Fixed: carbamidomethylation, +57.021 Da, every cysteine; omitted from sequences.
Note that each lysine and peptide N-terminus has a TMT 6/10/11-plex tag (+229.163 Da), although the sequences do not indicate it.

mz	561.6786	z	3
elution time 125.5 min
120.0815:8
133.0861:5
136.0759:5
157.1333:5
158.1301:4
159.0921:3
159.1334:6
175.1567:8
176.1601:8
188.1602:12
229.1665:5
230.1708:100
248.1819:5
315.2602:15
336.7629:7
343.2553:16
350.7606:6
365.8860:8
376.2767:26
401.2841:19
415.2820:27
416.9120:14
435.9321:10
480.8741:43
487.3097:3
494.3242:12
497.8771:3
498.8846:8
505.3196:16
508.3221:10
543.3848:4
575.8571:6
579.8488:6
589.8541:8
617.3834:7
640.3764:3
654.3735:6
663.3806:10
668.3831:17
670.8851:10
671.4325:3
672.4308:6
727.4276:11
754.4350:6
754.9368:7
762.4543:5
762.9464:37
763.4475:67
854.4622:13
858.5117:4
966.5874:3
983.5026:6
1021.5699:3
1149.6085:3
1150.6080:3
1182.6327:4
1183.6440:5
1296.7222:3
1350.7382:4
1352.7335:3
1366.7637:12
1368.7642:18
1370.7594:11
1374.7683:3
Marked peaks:
* 376.28 = y1
* 505.32 = y2
* 668.38 = y3
* 854.46 = y4
* 983.50 = y5
* 670.89 = y6 2+
* 343.26 = b1
* 350.76 = b2 2+
* 415.28 = b3 2+
* 508.32 = b4 2+
* 589.85 = b5 2+
* 654.37 = b6 2+
* 487.31 = y2-H2O
* 315.26 = a1
* 136.08 = imm(Y)
* 159.09 = imm(W)
* 230.17 = cleaved tag
Call: IKEWYEK (99%)

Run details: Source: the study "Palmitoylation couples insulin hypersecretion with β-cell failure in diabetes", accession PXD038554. The analysed material came from Mus musculus. The sample: material: pancreatic islets; extract: acyl-RAC palmitoylated protein enrichment. The protease here was trypsin. Recorded on Q Exactive HF.